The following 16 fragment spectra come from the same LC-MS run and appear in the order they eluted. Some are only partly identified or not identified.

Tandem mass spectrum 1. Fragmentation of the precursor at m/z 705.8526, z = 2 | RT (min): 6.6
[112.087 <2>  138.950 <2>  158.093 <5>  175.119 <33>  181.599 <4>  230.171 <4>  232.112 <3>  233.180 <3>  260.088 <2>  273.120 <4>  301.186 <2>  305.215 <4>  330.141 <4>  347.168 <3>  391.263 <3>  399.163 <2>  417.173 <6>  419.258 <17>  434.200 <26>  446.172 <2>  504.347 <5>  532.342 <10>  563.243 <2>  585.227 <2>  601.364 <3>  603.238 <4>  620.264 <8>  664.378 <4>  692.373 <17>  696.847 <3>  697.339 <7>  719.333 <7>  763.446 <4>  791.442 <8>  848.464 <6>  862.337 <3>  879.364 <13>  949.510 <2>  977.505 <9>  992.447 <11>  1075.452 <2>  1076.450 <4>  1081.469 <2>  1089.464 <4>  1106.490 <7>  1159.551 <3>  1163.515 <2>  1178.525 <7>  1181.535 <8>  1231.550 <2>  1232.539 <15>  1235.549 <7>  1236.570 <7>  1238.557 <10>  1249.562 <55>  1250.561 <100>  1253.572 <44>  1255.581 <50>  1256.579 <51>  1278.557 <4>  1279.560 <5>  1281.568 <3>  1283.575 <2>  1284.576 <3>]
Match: (tmtpro)-NIC(cam)VGESGDR - very high, 99%
Assignments: 175.12 [y1], 347.17 [y3], 434.20 [y4], 563.24 [y5], 620.26 [y6], 719.33 [y7], 879.36 [y8], 992.45 [y9], 419.26 [b1], 532.34 [b2], 692.37 [b3], 791.44 [b4], 848.46 [b5], 977.51 [b6], 158.09 [y1-17], 273.12 [y2-17], 330.14 [y3-17], 417.17 [y4-17], 603.24 [y6-17], 862.34 [y8-17], 391.26 [a1], 504.35 [a2], 664.38 [a3], 763.45 [a4], 949.51 [a6], 696.85 [prec-18^2+], 697.34 [prec-17^2+], 260.09 [internal SGD], 446.17 [internal C(cam)VGE], 112.09 [imm(R-17)], 305.22 [tag ion]

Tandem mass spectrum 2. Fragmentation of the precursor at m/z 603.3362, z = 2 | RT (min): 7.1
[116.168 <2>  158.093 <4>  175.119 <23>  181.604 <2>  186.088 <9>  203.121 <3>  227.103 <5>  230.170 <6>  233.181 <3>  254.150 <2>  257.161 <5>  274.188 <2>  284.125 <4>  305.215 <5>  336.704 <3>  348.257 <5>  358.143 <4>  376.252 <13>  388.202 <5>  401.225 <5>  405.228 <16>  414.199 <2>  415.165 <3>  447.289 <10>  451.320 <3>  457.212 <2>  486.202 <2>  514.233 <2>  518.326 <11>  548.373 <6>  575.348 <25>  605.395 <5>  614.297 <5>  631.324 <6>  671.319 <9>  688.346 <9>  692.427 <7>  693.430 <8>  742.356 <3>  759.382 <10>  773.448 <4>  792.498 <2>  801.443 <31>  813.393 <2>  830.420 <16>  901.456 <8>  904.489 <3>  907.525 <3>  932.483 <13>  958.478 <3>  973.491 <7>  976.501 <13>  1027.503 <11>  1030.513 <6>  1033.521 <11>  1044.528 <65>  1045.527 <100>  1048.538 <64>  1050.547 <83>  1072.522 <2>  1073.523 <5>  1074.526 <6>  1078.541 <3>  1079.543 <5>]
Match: (tmtpro)-AAAGPEMVR - very high, 99%
Assignments: 175.12 [y1], 274.19 [y2], 405.23 [y3], 631.32 [y5], 688.35 [y6], 759.38 [y7], 830.42 [y8], 376.25 [b1], 447.29 [b2], 518.33 [b3], 575.35 [b4], 801.44 [b6], 932.48 [b7], 158.09 [y1-17], 257.16 [y2-17], 388.20 [y3-17], 614.30 [y5-17], 671.32 [y6-17], 742.36 [y7-17], 813.39 [y8-17], 348.26 [a1], 773.45 [a6], 904.49 [a7], 284.13 [internal GPE], 358.14 [internal PEM], 415.17 [internal GPEM], 457.21 [internal PEMV], 305.22 [tag ion]

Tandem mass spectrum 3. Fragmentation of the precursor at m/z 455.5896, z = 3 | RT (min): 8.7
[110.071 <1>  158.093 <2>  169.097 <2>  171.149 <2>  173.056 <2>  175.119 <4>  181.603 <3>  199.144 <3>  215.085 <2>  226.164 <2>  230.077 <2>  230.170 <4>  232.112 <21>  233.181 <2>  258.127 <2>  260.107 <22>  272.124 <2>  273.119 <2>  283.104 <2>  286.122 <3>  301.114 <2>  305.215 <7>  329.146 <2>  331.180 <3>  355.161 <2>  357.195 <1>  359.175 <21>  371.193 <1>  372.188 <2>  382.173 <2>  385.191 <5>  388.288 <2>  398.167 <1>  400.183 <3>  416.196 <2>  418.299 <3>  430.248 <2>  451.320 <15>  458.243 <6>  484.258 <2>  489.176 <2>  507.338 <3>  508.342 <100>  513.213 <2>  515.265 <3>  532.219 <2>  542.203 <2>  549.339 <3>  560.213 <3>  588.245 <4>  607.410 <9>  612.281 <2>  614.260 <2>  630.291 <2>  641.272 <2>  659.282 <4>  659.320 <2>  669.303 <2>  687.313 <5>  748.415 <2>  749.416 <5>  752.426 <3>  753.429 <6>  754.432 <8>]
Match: C(cam)VVVGDGAVGK(tmtpro) - very high, 99%
Assignments: 451.32 [y1], 226.16 [y1^2+], 508.34 [y2], 607.41 [y3], 260.11 [b2], 359.18 [b3], 458.24 [b4], 515.27 [b5], 630.29 [b6], 687.31 [b7], 612.28 [b6-18], 669.30 [b7-18], 232.11 [a2], 331.18 [a3], 430.25 [a4], 659.32 [a7], 171.15 [internal VV-28], 173.06 [internal GD], 199.14 [internal VV], 230.08 [internal GDG], 272.12 [internal VGD], 301.11 [internal GDGA], 329.15 [internal VGDG], 371.19 [internal VVGD], 305.22 [tag ion]

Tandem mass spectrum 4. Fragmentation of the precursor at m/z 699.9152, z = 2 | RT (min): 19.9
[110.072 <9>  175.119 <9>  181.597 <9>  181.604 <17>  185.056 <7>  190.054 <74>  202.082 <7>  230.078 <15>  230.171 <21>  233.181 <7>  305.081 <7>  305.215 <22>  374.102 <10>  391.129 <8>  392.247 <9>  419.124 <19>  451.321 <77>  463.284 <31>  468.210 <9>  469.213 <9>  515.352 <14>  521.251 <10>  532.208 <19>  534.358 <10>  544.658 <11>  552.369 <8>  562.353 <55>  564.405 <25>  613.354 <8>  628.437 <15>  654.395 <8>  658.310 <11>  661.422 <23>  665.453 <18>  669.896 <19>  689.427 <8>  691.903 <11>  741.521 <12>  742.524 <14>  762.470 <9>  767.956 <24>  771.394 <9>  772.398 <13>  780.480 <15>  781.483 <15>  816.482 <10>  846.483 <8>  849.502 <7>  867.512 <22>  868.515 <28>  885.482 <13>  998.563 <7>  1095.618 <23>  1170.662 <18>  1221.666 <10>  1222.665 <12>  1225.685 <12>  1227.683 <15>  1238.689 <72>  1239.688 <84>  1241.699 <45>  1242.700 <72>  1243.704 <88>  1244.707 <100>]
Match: (tmtpro)-PLLLHTGMGR - moderate, 80%
Assignments: 175.12 [y1], 521.25 [y5], 658.31 [y6], 771.39 [y7], 515.35 [b2], 628.44 [b3], 741.52 [b4], 110.07 [imm(H)], 305.22 [tag ion]

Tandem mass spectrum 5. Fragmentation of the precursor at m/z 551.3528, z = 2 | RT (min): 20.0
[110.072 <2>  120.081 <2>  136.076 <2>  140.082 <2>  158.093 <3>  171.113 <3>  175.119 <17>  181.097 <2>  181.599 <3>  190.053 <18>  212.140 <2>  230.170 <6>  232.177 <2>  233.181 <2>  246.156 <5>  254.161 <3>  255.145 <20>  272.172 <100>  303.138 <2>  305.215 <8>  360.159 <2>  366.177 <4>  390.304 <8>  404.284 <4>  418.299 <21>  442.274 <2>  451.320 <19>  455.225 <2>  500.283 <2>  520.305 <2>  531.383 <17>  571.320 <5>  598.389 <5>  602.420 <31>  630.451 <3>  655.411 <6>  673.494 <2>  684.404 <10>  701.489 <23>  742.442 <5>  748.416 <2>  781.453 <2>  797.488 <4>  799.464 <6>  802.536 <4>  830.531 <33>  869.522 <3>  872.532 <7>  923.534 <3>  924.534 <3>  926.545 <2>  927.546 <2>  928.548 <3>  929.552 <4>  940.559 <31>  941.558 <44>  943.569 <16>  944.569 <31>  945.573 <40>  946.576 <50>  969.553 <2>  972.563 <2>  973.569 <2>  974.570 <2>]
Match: (tmtpro)-ILAVEPR - very high, 99%
Assignments: 175.12 [y1], 272.17 [y2], 500.28 [y4], 571.32 [y5], 684.40 [y6], 418.30 [b1], 531.38 [b2], 602.42 [b3], 701.49 [b4], 830.53 [b5], 158.09 [y1-17], 254.16 [y2-18], 255.15 [y2-17], 390.30 [a1], 673.49 [a4], 802.54 [a5], 171.11 [internal AV], 305.22 [tag ion]

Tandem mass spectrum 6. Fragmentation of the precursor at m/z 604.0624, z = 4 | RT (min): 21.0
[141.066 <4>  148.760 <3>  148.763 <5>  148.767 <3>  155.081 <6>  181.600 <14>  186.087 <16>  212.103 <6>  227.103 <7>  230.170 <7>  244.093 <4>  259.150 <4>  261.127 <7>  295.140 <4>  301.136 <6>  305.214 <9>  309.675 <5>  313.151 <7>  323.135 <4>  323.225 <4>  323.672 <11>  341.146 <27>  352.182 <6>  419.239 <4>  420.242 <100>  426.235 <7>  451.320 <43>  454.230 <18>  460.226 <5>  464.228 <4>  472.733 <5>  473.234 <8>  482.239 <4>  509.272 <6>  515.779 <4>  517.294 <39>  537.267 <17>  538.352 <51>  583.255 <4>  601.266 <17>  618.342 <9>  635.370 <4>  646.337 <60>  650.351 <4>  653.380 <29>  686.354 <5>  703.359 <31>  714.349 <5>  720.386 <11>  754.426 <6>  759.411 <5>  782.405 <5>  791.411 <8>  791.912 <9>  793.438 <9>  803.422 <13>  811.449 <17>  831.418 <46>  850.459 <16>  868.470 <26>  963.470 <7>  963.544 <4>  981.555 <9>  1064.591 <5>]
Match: (tmtpro)-DPEGQP(ox)GGELMLGGTDSK(tmtpro) picked at isotope +1 - moderate, 80% or (tmtpro)-DPEGQPGGELM(ox)LGGTDSK(tmtpro) picked at isotope +1 - very low, 20%
The fragments leave the site open.
Assignments (best match): 451.32 [y1], 538.35 [y2], 653.38 [y3], 754.43 [y4], 811.45 [y5], 868.47 [y6], 981.56 [y7], 791.41 [y13^2+], 420.24 [b1], 517.29 [b2], 646.34 [b3], 703.36 [b4], 831.42 [b5], 635.37 [y3-18], 793.44 [y5-18], 850.46 [y6-18], 963.54 [y7-18], 782.41 [y13-18^2+], 618.34 [a3], 803.42 [a5], 186.09 [internal GQ], 227.10 [internal PE], 244.09 [internal GGE], 601.27 [internal P(ox)GGELM], 305.21 [tag ion], 791.91 [y13^2+ isotope]

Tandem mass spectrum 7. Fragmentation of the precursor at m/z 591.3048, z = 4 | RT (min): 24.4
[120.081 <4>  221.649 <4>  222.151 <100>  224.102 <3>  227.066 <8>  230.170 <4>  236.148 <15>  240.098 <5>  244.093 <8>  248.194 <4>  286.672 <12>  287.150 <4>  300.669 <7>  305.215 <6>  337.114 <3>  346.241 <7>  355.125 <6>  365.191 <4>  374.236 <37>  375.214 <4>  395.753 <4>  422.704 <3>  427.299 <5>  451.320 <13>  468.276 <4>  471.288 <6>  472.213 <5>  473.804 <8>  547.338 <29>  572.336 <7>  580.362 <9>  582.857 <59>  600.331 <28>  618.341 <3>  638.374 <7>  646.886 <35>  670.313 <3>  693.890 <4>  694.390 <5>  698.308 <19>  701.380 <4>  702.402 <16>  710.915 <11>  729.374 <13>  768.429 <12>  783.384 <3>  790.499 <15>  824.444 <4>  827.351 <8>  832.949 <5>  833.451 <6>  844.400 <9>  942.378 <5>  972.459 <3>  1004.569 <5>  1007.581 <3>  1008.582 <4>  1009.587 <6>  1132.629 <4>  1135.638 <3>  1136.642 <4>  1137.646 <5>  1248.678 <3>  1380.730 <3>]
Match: (tmtpro)-S(ph)PEEDQQAFRPLEK(tmtpro) - very high, 99%
Assignments: 451.32 [y1], 580.36 [y2], 790.50 [y4], 395.75 [y4^2+], 473.80 [y5^2+], 547.34 [y6^2+], 582.86 [y7^2+], 646.89 [y8^2+], 710.92 [y9^2+], 768.43 [y10^2+], 832.95 [y11^2+], 472.21 [b1], 698.31 [b3], 827.35 [b4], 942.38 [b5], 638.37 [y8-17^2+], 702.40 [y9-17^2+], 824.44 [y11-17^2+], 471.29 [b2-98], 600.33 [b3-98], 729.37 [b4-98], 844.40 [b5-98], 972.46 [b6-98], 670.31 [a3], 244.09 [internal DQ], 375.21 [internal AFR], 120.08 [imm(F)], 305.22 [tag ion], 833.45 [y11^2+ isotope]

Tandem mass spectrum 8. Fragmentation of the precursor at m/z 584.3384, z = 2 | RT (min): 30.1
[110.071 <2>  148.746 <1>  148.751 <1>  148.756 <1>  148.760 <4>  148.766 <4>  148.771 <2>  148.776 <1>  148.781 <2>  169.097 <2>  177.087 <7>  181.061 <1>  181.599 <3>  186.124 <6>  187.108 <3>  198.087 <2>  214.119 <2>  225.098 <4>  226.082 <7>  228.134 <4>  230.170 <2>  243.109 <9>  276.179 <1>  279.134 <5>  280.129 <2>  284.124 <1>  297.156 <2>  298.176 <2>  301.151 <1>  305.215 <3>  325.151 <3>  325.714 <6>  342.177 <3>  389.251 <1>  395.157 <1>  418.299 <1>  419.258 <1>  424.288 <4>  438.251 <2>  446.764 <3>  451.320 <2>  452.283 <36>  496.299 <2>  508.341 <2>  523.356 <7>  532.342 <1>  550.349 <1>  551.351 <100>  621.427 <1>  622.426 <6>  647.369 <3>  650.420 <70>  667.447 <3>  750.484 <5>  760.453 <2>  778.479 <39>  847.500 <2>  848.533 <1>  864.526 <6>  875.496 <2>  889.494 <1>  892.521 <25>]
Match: (tmtpro)-FVVQNVSA - very high, 99%
Assignments: 177.09 [y2], 452.28 [b1], 551.35 [b2], 650.42 [b3], 778.48 [b4], 892.52 [b5], 875.50 [b5-17], 424.29 [a1], 523.36 [a2], 622.43 [a3], 750.48 [a4], 864.53 [a5], 169.10 [internal VS-18], 186.12 [internal NV-28], 187.11 [internal VS], 214.12 [internal NV], 228.13 [internal VQ], 243.11 [internal QN], 301.15 [internal NVS], 342.18 [internal VQN], 305.22 [tag ion]

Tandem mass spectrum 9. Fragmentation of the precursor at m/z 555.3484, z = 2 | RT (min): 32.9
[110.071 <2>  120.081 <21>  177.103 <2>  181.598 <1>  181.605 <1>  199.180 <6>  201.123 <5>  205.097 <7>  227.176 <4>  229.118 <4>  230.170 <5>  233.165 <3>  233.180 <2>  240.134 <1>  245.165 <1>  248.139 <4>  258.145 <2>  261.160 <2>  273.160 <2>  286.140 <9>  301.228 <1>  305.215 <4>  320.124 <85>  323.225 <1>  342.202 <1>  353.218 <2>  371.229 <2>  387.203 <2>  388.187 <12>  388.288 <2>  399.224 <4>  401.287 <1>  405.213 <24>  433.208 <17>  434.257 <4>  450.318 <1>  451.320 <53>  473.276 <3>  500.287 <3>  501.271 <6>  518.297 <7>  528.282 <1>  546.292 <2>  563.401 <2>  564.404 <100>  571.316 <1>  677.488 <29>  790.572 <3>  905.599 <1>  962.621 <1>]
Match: FGDLILK(tmtpro) - low, 50% or FGDLLLK(tmtpro) - low, 50%
Leucine and isoleucine cannot be told apart here.
Assignments (best match): 451.32 [y1], 564.40 [y2], 677.49 [y3], 790.57 [y4], 905.60 [y5], 962.62 [y6], 205.10 [b2], 320.12 [b3], 433.21 [b4], 546.29 [b5], 528.28 [b5-18], 177.10 [a2], 405.21 [a4], 518.30 [a5], 199.18 [internal LI-28], 201.12 [internal DL-28], 227.18 [internal LI], 229.12 [internal DL], 286.14 [internal GDL], 342.20 [internal DLI], 399.22 [internal GDLI], 120.08 [imm(F)], 305.22 [tag ion]

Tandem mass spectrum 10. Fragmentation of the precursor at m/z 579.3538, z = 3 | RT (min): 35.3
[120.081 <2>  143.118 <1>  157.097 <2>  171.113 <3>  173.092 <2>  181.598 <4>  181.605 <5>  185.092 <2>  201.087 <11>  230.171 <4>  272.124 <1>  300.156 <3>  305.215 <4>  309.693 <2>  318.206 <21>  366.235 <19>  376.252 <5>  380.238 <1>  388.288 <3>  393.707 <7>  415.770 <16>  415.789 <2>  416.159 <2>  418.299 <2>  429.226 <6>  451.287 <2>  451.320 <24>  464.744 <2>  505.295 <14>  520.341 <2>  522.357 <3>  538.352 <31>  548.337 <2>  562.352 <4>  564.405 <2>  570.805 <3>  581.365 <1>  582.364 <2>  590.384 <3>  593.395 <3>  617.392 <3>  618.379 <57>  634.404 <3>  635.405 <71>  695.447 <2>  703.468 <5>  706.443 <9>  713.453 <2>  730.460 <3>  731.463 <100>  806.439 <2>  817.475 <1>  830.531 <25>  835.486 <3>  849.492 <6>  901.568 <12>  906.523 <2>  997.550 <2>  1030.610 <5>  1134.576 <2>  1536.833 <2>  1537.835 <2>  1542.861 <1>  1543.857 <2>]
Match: (tmtpro)-AELLVAEAPSK(tmtpro) - very high, 99%
Assignments: 451.32 [y1], 538.35 [y2], 635.41 [y3], 318.21 [y3^2+], 706.44 [y4], 835.49 [y5], 906.52 [y6], 376.25 [b1], 505.30 [b2], 618.38 [b3], 731.46 [b4], 830.53 [b5], 901.57 [b6], 1030.61 [b7], 520.34 [y2-18], 617.39 [y3-18], 309.69 [y3-17^2+], 817.48 [y5-18], 713.45 [b4-18], 590.38 [a3], 703.47 [a4], 143.12 [internal VA-28], 157.10 [internal PS-28], 171.11 [internal VA], 173.09 [internal AE-28], 185.09 [internal PS], 201.09 [internal AE], 272.12 [internal AEA], 300.16 [internal VAE], 305.22 [tag ion]

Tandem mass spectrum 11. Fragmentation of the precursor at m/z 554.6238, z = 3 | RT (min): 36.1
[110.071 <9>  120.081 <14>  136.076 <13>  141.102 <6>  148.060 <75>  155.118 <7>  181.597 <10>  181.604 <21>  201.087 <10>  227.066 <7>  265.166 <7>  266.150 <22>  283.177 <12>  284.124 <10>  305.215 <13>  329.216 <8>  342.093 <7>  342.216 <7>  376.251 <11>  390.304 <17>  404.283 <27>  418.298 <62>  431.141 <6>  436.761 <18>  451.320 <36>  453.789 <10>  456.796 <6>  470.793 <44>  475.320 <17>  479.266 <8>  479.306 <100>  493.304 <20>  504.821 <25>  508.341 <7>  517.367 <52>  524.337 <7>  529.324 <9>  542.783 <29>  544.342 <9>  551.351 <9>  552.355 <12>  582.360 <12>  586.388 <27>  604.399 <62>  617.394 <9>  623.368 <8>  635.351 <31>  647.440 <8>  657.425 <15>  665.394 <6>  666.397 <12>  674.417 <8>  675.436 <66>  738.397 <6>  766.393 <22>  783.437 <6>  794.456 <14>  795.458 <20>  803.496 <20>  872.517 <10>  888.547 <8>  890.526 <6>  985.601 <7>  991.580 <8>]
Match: unidentified

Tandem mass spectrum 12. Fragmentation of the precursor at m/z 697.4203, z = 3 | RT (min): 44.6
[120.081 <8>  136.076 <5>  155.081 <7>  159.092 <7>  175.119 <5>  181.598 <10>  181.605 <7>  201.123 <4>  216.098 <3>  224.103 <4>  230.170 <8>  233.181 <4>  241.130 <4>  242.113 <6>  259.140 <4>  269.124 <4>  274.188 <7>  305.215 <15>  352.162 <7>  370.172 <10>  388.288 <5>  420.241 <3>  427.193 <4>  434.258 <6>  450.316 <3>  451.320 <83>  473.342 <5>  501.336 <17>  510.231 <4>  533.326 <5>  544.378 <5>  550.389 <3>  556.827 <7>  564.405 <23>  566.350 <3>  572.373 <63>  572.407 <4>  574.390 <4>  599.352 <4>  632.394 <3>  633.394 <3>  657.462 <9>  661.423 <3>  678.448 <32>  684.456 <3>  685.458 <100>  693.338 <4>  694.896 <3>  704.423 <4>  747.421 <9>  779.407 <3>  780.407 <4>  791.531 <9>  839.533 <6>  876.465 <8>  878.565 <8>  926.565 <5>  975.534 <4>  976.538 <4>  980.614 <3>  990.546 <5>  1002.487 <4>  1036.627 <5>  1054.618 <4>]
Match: (tmtpro)-PVALPGSQGTSLNLK(tmtpro) - very high, 99%
Assignments: 451.32 [y1], 564.41 [y2], 678.45 [y3], 791.53 [y4], 878.57 [y5], 1036.63 [y7], 501.34 [b2], 572.37 [b3], 685.46 [b4], 839.53 [b6], 926.57 [b7], 1054.62 [b8], 661.42 [y3-17], 694.90 [y11-17^2+], 473.34 [a2], 544.38 [a3], 657.46 [a4], 155.08 [internal PG], 201.12 [internal SL], 216.10 [internal SQ], 224.10 [internal PGS-18], 242.11 [internal PGS], 370.17 [internal PGSQ], 427.19 [internal PGSQG], 305.22 [tag ion]

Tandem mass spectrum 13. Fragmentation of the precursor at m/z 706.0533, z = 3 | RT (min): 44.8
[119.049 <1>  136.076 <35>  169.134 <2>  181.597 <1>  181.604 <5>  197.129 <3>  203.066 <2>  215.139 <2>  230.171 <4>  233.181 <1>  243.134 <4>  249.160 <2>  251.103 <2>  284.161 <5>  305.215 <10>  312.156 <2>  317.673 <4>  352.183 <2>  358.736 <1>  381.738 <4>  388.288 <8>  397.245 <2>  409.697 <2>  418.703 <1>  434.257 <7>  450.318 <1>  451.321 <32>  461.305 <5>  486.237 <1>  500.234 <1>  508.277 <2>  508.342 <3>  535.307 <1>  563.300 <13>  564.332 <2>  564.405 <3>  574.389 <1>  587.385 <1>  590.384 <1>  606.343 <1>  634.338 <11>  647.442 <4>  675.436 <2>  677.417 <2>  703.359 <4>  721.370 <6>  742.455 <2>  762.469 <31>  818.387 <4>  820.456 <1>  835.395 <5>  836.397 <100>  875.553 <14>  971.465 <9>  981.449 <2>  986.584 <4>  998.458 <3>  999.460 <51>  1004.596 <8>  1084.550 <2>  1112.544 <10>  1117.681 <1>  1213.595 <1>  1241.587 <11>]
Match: (tmtpro)-EEASDYLELDT(-h2o)IK(tmtpro) - moderate, 75% or (tmtpro)-EEASDYLELD(-h2o)TIK(tmtpro) - very low, 10%
The fragments leave the site open.
Assignments (best match): 451.32 [y1], 564.41 [y2], 647.44 [y3], 762.47 [y4], 381.74 [y4^2+], 875.55 [y5], 1004.60 [y6], 1117.68 [y7], 434.26 [b1], 563.30 [b2], 634.34 [b3], 721.37 [b4], 836.40 [b5], 999.46 [b6], 1112.54 [b7], 1241.59 [b8], 986.58 [y6-18], 703.36 [b4-18], 818.39 [b5-18], 981.45 [b6-18], 535.31 [a2], 606.34 [a3], 971.47 [a6], 1084.55 [a7], 1213.60 [a8], 169.13 [internal T(-h2o)I-28], 197.13 [internal T(-h2o)I], 203.07 [internal SD], 215.14 [internal LE-28], 243.13 [internal LE], 312.16 [internal LDT(-h2o)], 136.08 [imm(Y)], 305.22 [tag ion]

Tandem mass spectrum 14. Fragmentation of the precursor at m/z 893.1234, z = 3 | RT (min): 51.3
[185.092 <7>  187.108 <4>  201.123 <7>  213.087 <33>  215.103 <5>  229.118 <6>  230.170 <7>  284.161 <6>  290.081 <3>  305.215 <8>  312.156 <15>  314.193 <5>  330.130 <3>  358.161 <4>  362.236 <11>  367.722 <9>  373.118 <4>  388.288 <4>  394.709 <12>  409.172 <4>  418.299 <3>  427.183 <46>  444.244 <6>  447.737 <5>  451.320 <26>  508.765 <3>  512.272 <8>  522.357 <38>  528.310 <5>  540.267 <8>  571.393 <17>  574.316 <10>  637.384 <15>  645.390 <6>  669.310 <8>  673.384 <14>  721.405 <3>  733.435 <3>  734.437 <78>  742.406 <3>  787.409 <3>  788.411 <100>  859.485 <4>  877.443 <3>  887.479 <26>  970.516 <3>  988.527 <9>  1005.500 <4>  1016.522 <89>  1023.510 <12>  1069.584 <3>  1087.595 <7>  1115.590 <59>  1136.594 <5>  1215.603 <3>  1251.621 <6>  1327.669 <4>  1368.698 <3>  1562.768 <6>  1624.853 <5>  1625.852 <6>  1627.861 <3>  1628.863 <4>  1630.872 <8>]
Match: (tmtpro)-GPS(fo)VDVEVPDVDLEC(cam)PDAK(tmtpro) - high, 85%
Assignments: 451.32 [y1], 522.36 [y2], 637.38 [y3], 734.44 [y4], 367.72 [y4^2+], 447.74 [y5^2+], 1023.51 [y6], 1136.59 [y7], 1251.62 [y8], 1562.77 [y11], 362.24 [b1], 574.32 [b3], 673.38 [b4], 788.41 [b5], 887.48 [b6], 1016.52 [b7], 1115.59 [b8], 1327.67 [b10], 877.44 [y5-17], 1005.50 [y6-18], 645.39 [a4], 859.49 [a6], 988.53 [a7], 1087.60 [a8], 185.09 [internal PS(fo)-28], 187.11 [internal S(fo)V-28], 201.12 [internal VE-28], 213.09 [internal PS(fo)], 215.10 [internal S(fo)V], 229.12 [internal VE], 290.08 [internal EC(cam)], 312.16 [internal PS(fo)V], 330.13 [internal S(fo)VD], 358.16 [internal DLE], 373.12 [internal C(cam)PD], 427.18 [internal PS(fo)VD], 540.27 [internal PDVDL], 669.31 [internal PDVDLE], 305.22 [tag ion]

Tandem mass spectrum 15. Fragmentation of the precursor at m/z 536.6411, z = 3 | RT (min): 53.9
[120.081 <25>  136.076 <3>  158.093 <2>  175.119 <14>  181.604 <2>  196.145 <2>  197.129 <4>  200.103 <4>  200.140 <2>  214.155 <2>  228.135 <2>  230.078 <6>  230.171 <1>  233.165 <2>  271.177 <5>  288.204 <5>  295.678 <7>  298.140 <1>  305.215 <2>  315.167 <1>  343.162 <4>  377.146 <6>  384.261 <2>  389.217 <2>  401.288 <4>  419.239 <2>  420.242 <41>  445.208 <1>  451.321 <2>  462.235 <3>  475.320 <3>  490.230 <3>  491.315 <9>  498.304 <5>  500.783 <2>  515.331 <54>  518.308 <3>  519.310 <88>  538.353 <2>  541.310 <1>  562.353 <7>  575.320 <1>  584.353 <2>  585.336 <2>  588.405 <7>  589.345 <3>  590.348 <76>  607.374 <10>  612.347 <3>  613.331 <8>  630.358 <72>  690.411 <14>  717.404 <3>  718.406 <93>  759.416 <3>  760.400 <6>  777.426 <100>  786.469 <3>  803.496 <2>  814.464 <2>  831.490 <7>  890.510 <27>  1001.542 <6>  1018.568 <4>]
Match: (tmtpro)-DVAQIFN(deam)NILR - very high, 99%
Assignments: 175.12 [y1], 288.20 [y2], 401.29 [y3], 515.33 [y4], 630.36 [y5], 777.43 [y6], 389.22 [y6^2+], 890.51 [y7], 1018.57 [y8], 420.24 [b1], 519.31 [b2], 590.35 [b3], 718.41 [b4], 831.49 [b5], 158.09 [y1-17], 271.18 [y2-17], 384.26 [y3-17], 498.30 [y4-17], 613.33 [y5-17], 760.40 [y6-17], 1001.54 [y8-17], 814.46 [b5-17], 491.32 [a2], 562.35 [a3], 690.41 [a4], 803.50 [a5], 200.10 [internal AQ], 200.14 [internal NI-28], 228.14 [internal NI], 230.08 [internal N(deam)N], 343.16 [internal N(deam)NI], 377.15 [internal FN(deam)N], 490.23 [internal IFN(deam)N], 120.08 [imm(F)], 305.22 [tag ion]

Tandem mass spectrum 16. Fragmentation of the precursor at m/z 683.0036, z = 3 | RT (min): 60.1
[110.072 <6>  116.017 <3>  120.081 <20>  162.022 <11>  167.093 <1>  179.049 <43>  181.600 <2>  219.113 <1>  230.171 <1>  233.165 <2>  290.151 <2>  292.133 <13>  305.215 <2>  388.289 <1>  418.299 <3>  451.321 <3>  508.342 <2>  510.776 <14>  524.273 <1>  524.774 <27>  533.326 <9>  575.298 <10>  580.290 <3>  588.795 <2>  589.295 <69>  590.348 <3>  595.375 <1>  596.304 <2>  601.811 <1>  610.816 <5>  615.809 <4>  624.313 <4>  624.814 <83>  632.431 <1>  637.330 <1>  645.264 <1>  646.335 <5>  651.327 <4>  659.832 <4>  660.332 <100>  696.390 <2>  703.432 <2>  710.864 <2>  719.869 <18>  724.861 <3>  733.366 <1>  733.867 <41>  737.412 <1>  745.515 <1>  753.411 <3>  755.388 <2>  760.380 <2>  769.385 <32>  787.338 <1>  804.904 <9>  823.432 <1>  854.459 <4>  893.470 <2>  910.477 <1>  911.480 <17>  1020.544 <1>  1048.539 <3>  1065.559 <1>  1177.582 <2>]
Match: (tmtpro)-IDYGTGHEAAFAAFLC(cam) - very high, 99%
Assignments: 179.05 [y1], 292.13 [y2], 418.30 [b1], 533.33 [b2], 696.39 [b3], 753.41 [b4], 854.46 [b5], 911.48 [b6], 1048.54 [b7], 524.77 [b7^2+], 1177.58 [b8], 589.30 [b8^2+], 624.81 [b9^2+], 660.33 [b10^2+], 733.87 [b11^2+], 769.39 [b12^2+], 804.90 [b13^2+], 893.47 [b6-18], 580.29 [b8-18^2+], 615.81 [b9-18^2+], 651.33 [b10-18^2+], 724.86 [b11-18^2+], 760.38 [b12-18^2+], 1020.54 [a7], 219.11 [internal AF], 290.15 [internal AAF], 110.07 [imm(H)], 120.08 [imm(F)], 305.22 [tag ion]

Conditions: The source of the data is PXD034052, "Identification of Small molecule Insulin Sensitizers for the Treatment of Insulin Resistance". Sample species: Mus musculus. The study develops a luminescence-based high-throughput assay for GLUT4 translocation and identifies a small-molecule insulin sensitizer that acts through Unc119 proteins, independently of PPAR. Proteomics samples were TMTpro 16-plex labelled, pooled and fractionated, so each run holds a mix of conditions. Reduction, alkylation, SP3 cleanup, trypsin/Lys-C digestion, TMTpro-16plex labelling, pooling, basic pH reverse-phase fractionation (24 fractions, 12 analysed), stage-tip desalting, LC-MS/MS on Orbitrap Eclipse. Experimental condition: multiplex: pooled TMTpro-16plex channels of mixed experimental conditions. Protease: trypsin. The peptide ions were fragmented by HCD; the mass spectrometer was Orbitrap Eclipse.